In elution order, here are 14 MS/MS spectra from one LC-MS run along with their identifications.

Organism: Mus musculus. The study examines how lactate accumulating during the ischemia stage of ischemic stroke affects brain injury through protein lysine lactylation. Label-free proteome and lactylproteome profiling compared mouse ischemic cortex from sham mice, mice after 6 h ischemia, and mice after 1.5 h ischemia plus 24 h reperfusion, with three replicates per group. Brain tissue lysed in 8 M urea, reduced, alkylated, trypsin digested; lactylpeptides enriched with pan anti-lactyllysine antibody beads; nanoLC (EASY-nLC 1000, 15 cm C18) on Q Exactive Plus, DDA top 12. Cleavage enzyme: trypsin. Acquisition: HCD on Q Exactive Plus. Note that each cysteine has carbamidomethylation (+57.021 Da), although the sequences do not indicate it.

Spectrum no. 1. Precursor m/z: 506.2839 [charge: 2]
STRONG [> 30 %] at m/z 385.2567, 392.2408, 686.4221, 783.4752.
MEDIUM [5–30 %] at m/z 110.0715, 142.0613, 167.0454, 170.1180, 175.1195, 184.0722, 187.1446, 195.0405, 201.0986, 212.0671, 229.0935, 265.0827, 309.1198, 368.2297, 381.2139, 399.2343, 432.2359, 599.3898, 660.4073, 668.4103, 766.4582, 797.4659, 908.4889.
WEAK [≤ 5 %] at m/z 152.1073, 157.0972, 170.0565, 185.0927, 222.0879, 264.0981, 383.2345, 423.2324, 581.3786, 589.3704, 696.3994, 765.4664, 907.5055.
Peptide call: NNPSK(+86.04)PLR (highly likely)
Chemical formula: C43H74N14O14 | Error: +2.3 ppm | Share of listed intensity explained: 65% | Protein match: WD repeat-containing protein 1 (Wdr1, O88342)
Peak assignments: y1 at 175.1195, y3 at 385.2567, y4 at 599.3898, y5 at 686.4221, y6 at 783.4752, y6^2+ at 392.2408, b2 at 229.0935, y3-NH3 at 368.2297, y4-H2O at 581.3786, y5-H2O at 668.4103, y6-H2O at 765.4664, y6-H2O^2+ at 383.2345, b2-NH3 at 212.0671, b3-NH3 at 309.1198, a2 at 201.0986, internal PS-CO at 157.0972, internal PS at 185.0927

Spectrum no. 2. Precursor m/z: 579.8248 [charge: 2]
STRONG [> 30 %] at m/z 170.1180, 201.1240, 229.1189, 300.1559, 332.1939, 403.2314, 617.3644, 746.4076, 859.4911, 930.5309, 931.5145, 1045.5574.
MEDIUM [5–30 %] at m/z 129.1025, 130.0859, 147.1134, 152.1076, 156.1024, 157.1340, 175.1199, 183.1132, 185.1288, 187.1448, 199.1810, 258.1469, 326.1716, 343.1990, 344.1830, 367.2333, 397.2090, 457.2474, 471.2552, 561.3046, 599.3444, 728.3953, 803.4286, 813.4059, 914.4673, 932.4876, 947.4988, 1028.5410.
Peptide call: IDALEK(+86.04)AGQK (highly likely)
Chemical formula: C50H87N13O18 | Error: +5.0 ppm | Share of listed intensity explained: 73% | Protein match: Spectrin alpha chain, non-erythrocytic 1 (Sptan1, P16546)
Peak assignments: y1 at 147.1134, y3 at 332.1939, y4 at 403.2314, y5 at 617.3644, y6 at 746.4076, y7 at 859.4911, y8 at 930.5309, y9 at 1045.5574, b2 at 229.1189, b3 at 300.1559, y1-H2O at 129.1025, y1-NH3 at 130.0859, y2-NH3 at 258.1469, y6-H2O at 728.3953, a2 at 201.1240, internal AL-CO at 157.1340, internal AL at 185.1288, internal EK(+86.04)-H2O at 326.1716, internal K(+86.04)AG at 343.1990, internal EK(+86.04) at 344.1830, internal K(+86.04)AGQ at 471.2552

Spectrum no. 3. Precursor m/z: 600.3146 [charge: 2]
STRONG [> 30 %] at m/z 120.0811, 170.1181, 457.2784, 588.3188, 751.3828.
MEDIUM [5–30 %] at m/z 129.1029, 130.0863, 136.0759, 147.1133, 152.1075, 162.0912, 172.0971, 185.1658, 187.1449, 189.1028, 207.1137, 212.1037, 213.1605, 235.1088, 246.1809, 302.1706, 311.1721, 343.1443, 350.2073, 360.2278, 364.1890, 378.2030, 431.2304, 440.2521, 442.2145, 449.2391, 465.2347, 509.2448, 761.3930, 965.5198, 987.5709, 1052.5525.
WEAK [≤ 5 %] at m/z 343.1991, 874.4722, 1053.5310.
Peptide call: FSK(+86.04)YMPNVK (highly likely)
Chemical formula: C56H86N12O15S | Error: +7.5 ppm | Share of listed intensity explained: 75% | Protein match: Spliceosome RNA helicase Ddx39b (Ddx39b, Q9Z1N5)
Peak assignments: y1 at 147.1133, y2 at 246.1809, y3 at 360.2278, y4 at 457.2784, y5 at 588.3188, y6 at 751.3828, y7 at 965.5198, y8 at 1052.5525, b2 at 235.1088, b3 at 449.2391, y1-H2O at 129.1029, y1-NH3 at 130.0863, y3-NH3 at 343.1991, y4-NH3 at 440.2521, b3-H2O at 431.2304, a2 at 207.1137, internal PN at 212.1037, internal SK(+86.04) at 302.1706, internal PNV at 311.1721, internal MPN at 343.1443, internal K(+86.04)Y-CO at 350.2073, internal K(+86.04)Y at 378.2030, internal MPNV at 442.2145, internal SK(+86.04)Y at 465.2347, internal K(+86.04)YM at 509.2448, immonium F at 120.0811, immonium Y at 136.0759

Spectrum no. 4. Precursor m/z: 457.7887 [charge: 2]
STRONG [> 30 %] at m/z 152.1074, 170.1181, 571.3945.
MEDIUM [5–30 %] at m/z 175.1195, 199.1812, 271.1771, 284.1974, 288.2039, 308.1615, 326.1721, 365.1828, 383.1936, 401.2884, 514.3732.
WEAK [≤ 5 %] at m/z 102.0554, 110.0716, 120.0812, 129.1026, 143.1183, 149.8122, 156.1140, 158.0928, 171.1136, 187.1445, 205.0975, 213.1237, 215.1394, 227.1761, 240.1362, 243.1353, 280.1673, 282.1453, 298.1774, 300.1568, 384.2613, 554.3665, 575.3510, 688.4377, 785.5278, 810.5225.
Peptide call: EK(+86.04)GLLLR (highly likely)
Chemical formula: C41H75N11O12 | Error: +3.5 ppm | Share of listed intensity explained: 62% | Protein match: NAD-dependent protein deacetylase sirtuin-2 (Sirt2, Q8VDQ8)
Peak assignments: y1 at 175.1195, y2 at 288.2039, y3 at 401.2884, y4 at 514.3732, y5 at 571.3945, y6 at 785.5278, y1-NH3 at 158.0928, y2-NH3 at 271.1771, y3-NH3 at 384.2613, y5-NH3 at 554.3665, b2-H2O at 326.1721, b3-H2O at 383.1936, a1 at 102.0554, internal GL-CO at 143.1183, internal GL at 171.1136, internal LL-CO at 199.1812, internal LL at 227.1761, internal GLL at 284.1974

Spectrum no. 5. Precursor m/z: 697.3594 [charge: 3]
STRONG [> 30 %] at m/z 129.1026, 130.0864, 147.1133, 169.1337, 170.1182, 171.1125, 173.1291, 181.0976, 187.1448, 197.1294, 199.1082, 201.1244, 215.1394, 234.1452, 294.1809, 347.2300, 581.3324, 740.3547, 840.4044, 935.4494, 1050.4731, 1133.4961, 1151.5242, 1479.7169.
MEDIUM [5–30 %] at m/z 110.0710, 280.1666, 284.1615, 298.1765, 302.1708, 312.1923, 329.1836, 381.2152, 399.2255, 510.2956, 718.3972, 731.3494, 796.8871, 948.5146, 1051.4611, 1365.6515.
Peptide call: VPTISINK(+86.04)TDGCHAYLSK (highly likely)
Chemical formula: C91H148N24O30S | Error: +2.4 ppm | Share of listed intensity explained: 89% | Protein match: Adenylyl cyclase-associated protein 1 (Cap1, P40124)
Peak assignments: y1 at 147.1133, y2 at 234.1452, y3 at 347.2300, y4 at 510.2956, y5 at 581.3324, y6 at 718.3972, y8 at 935.4494, y9 at 1050.4731, y10 at 1151.5242, y11 at 1365.6515, y12 at 1479.7169, y12^2+ at 740.3547, y13^2+ at 796.8871, y14^2+ at 840.4044, b2 at 197.1294, b3 at 298.1765, y1-H2O at 129.1026, y1-NH3 at 130.0864, y10-H2O at 1133.4961, y12-H2O^2+ at 731.3494, b3-H2O at 280.1666, a2 at 169.1337, internal PT-CO at 171.1125, internal IS-CO at 173.1291, internal PT-H2O at 181.0976, internal TI-CO at 187.1448, internal PT at 199.1082, internal IS at 201.1244, internal TI at 215.1394, internal TIS-H2O at 284.1615, internal PTI-H2O at 294.1809, internal TIS at 302.1708, internal PTI at 312.1923, internal NK(+86.04) at 329.1836, internal PTIS at 399.2255, immonium H at 110.0710

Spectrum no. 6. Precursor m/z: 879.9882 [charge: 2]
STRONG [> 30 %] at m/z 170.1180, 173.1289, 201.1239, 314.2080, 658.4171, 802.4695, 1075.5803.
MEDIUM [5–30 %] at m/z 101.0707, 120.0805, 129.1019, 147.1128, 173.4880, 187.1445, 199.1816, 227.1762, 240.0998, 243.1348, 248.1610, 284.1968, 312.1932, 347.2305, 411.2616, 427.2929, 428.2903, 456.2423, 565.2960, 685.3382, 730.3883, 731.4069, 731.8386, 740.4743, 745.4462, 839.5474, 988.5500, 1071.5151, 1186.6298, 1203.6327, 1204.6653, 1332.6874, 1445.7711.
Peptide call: TVIIEQSWGSPK(+86.04)VTK (highly likely)
Chemical formula: C80H131N19O25 | Error: +3.1 ppm | Share of listed intensity explained: 74% | Protein match: 60 kDa heat shock protein, mitochondrial (Hspd1, P63038)
Peak assignments: y1 at 147.1128, y2 at 248.1610, y3 at 347.2305, y5 at 658.4171, y6 at 745.4462, y7 at 802.4695, y8 at 988.5500, y9 at 1075.5803, y10 at 1203.6327, y11 at 1332.6874, y12 at 1445.7711, b2 at 201.1239, b3 at 314.2080, b4 at 427.2929, y1-H2O at 129.1019, a2 at 173.1289, internal II-CO at 199.1816, internal II at 227.1762, internal IE at 243.1348, internal PK(+86.04)-CO at 284.1968, internal PK(+86.04) at 312.1932, internal PK(+86.04)V at 411.2616, immonium Q at 101.0707

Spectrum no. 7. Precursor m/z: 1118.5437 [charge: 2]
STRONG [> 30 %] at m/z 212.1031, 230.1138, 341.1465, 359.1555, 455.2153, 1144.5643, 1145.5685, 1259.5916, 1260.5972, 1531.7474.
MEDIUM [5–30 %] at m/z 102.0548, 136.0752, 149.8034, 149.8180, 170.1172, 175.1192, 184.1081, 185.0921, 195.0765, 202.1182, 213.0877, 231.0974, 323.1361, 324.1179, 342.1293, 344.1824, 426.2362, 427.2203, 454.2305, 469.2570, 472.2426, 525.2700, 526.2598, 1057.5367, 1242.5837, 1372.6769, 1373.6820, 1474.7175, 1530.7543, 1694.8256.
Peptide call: QTEIAYGTLDSGSTK(+86.04)EFFR (highly likely)
Chemical formula: C99H150N24O35 | Error: +1.5 ppm | Share of listed intensity explained: 75%
Peak assignments: y1 at 175.1192, y3 at 469.2570, y8 at 1057.5367, y9 at 1144.5643, y10 at 1259.5916, y11 at 1372.6769, y13 at 1530.7543, b2 at 230.1138, b3 at 359.1555, b4 at 472.2426, b2-H2O at 212.1031, b2-NH3 at 213.0877, b3-H2O at 341.1465, b3-NH3 at 342.1293, b4-H2O at 454.2305, b4-NH3 at 455.2153, b5-H2O at 525.2700, a2 at 202.1182, internal TE at 231.0974, internal K(+86.04)E at 344.1824, immonium E at 102.0548, immonium Y at 136.0752, y9 isotope at 1145.5685, y10 isotope at 1260.5972, y11 isotope at 1373.6820

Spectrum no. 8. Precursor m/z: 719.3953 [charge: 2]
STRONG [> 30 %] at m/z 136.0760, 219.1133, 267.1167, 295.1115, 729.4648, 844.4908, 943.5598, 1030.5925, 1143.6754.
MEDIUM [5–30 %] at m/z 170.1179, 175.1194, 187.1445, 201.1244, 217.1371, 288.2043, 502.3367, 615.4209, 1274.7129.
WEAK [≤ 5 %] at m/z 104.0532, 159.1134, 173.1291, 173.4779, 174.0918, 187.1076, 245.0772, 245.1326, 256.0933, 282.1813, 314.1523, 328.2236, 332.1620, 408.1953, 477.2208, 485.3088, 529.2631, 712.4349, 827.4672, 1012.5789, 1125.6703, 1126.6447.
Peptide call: YMLSVDNLK(+86.04)LR (highly likely)
Chemical formula: C64H108N16O19S | Error: +4.4 ppm | Share of listed intensity explained: 84% | Protein match: Dynamin-1 (Dnm1, P39053)
Peak assignments: y1 at 175.1194, y2 at 288.2043, y3 at 502.3367, y4 at 615.4209, y5 at 729.4648, y6 at 844.4908, y7 at 943.5598, y8 at 1030.5925, y9 at 1143.6754, y10 at 1274.7129, b2 at 295.1115, b3 at 408.1953, y3-NH3 at 485.3088, y5-NH3 at 712.4349, y6-NH3 at 827.4672, y8-H2O at 1012.5789, y9-H2O at 1125.6703, y9-NH3 at 1126.6447, b4-H2O at 477.2208, a2 at 267.1167, internal SV-CO at 159.1134, internal LS-CO at 173.1291, internal SV at 187.1076, internal LS at 201.1244, internal ML-CO at 217.1371, internal ML at 245.1326, internal MLS-H2O at 314.1523, internal LK(+86.04) at 328.2236, internal MLS at 332.1620, immonium M at 104.0532, immonium Y at 136.0760

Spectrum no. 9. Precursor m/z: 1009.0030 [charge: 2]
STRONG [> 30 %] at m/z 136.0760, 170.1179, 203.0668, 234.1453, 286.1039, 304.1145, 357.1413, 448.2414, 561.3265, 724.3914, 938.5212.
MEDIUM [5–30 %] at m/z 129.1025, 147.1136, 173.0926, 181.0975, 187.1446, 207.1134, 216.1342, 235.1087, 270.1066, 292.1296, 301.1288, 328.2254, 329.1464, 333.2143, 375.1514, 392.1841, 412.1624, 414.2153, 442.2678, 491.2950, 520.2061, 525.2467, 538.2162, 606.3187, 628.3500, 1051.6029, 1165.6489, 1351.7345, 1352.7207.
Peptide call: SDTAYQWNLK(+86.04)YLDVSK (highly likely)
Chemical formula: C92H137N21O30 | Error: +3.7 ppm | Share of listed intensity explained: 85% | Protein match: Oligodendrocyte-myelin glycoprotein (Omg, Q63912)
Peak assignments: y1 at 147.1136, y2 at 234.1453, y3 at 333.2143, y4 at 448.2414, y5 at 561.3265, y6 at 724.3914, y7 at 938.5212, y8 at 1051.6029, y9 at 1165.6489, y10 at 1351.7345, b2 at 203.0668, b3 at 304.1145, b4 at 375.1514, b5 at 538.2162, y1-H2O at 129.1025, y2-H2O at 216.1342, b3-H2O at 286.1039, b4-H2O at 357.1413, b5-H2O at 520.2061, internal TA at 173.0926, internal AY-CO at 207.1134, internal AY at 235.1087, internal YQ at 292.1296, internal WN at 301.1288, internal LK(+86.04) at 328.2254, internal YLD at 392.1841, internal WNL at 414.2153, internal NLK(+86.04) at 442.2678, internal K(+86.04)YLD at 606.3187, internal WNLK(+86.04) at 628.3500, immonium Y at 136.0760

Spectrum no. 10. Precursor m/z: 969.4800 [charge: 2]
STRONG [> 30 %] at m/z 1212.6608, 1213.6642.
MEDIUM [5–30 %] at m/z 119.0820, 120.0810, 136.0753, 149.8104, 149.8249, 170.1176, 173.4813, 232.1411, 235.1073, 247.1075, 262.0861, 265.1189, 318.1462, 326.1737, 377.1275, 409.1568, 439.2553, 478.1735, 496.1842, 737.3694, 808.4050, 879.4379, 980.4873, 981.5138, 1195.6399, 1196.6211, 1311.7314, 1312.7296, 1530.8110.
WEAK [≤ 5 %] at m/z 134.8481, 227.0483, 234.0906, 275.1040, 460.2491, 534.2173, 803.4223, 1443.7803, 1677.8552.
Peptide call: TCFSMVPALQK(+86.04)ELDGR (highly likely)
Chemical formula: C83H136N22O27S2 | Error: +3.5 ppm | Share of listed intensity explained: 42% | Protein match: Isochorismatase domain-containing protein 2A (Isoc2a, P85094)
Peak assignments: y2 at 232.1411, y4 at 460.2491, y6 at 803.4223, y10 at 1212.6608, y11 at 1311.7314, b2 at 262.0861, b3 at 409.1568, b4 at 496.1842, y10-NH3 at 1195.6399, b4-H2O at 478.1735, a2 at 234.0906, internal SMV at 318.1462, immonium F at 120.0810, y11 isotope at 1312.7296

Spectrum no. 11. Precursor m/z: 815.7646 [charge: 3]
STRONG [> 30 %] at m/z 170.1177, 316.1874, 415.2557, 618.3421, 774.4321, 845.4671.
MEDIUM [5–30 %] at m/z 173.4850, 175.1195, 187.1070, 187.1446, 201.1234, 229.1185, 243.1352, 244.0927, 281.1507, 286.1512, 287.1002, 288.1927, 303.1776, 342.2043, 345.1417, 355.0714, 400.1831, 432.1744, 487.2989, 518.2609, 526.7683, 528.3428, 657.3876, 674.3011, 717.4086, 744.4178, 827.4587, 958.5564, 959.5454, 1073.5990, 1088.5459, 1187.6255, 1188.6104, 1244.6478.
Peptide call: TK(+86.04)VIESTQDLGNDLAGVMALQR (highly likely)
Chemical formula: C103H177N29O37S | Error: +5.7 ppm | Share of listed intensity explained: 83% | Protein match: Spectrin beta chain, non-erythrocytic 1 (Sptbn1, Q62261)
Peak assignments: y1 at 175.1195, y2 at 303.1776, y4 at 487.2989, y5 at 618.3421, y6 at 717.4086, y7 at 774.4321, y9 at 958.5564, y11 at 1187.6255, y12 at 1244.6478, b2 at 316.1874, b3 at 415.2557, b4 at 528.3428, b5 at 657.3876, b6 at 744.4178, b7 at 845.4671, b9 at 1088.5459, y2-NH3 at 286.1512, b7-H2O at 827.4587, a2 at 288.1927, internal DL-CO at 201.1234, internal DL at 229.1185, internal IE at 243.1352, internal QD at 244.0927, internal GND at 287.1002, internal VIE at 342.2043, internal TQD at 345.1417, internal DLGN at 400.1831, internal STQD at 432.1744

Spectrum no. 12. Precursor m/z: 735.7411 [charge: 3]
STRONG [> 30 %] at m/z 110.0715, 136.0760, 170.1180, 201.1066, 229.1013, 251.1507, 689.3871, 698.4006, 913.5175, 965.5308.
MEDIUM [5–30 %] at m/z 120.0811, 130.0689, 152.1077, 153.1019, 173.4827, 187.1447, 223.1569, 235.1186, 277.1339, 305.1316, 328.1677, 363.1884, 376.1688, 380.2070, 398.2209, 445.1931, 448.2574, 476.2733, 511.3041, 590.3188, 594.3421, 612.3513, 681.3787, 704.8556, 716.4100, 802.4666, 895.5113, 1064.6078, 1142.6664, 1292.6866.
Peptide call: HLFLTSK(+86.04)PMVYLVNLSEK (highly likely)
Chemical formula: C103H165N23O28S | Error: +4.5 ppm | Share of listed intensity explained: 67% | Protein match: Obg-like ATPase 1 (Ola1, Q9CZ30)
Peak assignments: y3 at 363.1884, y4 at 476.2733, y5 at 590.3188, y6 at 689.3871, y7 at 802.4666, y8 at 965.5308, y9 at 1064.6078, y11 at 1292.6866, b2 at 251.1507, b3 at 398.2209, b4 at 511.3041, b5 at 612.3513, b7 at 913.5175, y2-NH3^2+ at 130.0689, b3-H2O at 380.2070, b5-H2O at 594.3421, b6-H2O at 681.3787, b7-H2O at 895.5113, b7-H2O^2+ at 448.2574, a2 at 223.1569, internal PM-CO at 201.1066, internal PM at 229.1013, internal PMV at 328.1677, immonium H at 110.0715, immonium F at 120.0811, immonium Y at 136.0760

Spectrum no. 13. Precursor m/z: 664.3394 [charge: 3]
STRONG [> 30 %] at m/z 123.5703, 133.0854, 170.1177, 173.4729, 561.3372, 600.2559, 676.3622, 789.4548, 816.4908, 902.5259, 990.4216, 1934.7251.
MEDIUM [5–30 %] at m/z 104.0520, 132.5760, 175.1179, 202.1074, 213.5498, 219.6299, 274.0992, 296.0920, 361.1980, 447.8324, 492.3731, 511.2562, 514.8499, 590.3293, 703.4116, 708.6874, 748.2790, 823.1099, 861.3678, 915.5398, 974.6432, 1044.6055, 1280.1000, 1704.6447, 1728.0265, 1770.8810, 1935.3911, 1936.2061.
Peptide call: DKEEDMLEVLLDATK(+86.04)R (highly likely)
Chemical formula: C84H143N21O32S | Error: +1.8 ppm | Share of listed intensity explained: 30% | Protein match: Tenascin-R (Tnr, Q8BYI9)
Peak assignments: y1 at 175.1179, y4 at 561.3372, y5 at 676.3622, y6 at 789.4548, y7 at 902.5259, b6 at 748.2790, b7 at 861.3678, b8 at 990.4216, immonium M at 104.0520

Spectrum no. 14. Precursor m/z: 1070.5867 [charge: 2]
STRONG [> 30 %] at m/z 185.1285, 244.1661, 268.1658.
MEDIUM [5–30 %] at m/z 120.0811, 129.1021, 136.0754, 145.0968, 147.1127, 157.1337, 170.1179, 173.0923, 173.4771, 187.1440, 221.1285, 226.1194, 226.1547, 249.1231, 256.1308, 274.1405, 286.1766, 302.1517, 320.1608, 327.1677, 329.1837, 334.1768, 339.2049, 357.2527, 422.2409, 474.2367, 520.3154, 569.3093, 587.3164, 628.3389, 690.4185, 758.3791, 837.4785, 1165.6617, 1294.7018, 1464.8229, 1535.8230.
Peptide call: LATATFAGIENK(+86.04)FGLYLPK (highly likely)
Chemical formula: C102H158N22O28 | Error: -1.3 ppm | Share of listed intensity explained: 77% | Protein match: Electrogenic aspartate/glutamate antiporter SLC25A12, mitochondrial (Slc25a12, Q8BH59)
Peak assignments: y1 at 147.1127, y2 at 244.1661, y3 at 357.2527, y4 at 520.3154, y6 at 690.4185, y7 at 837.4785, y9 at 1165.6617, y10 at 1294.7018, y12 at 1464.8229, b2 at 185.1285, b3 at 286.1766, y1-H2O at 129.1021, y2-H2O at 226.1547, b3-H2O at 268.1658, b4-H2O at 339.2049, b6-H2O at 587.3164, a2 at 157.1337, internal AT-CO at 145.0968, internal AT at 173.0923, internal TF-CO at 221.1285, internal TF at 249.1231, internal TAT-H2O at 256.1308, internal TAT at 274.1405, internal ATF-H2O at 302.1517, internal ATF at 320.1608, internal NK(+86.04) at 329.1837, internal GLY at 334.1768, immonium F at 120.0811, immonium Y at 136.0754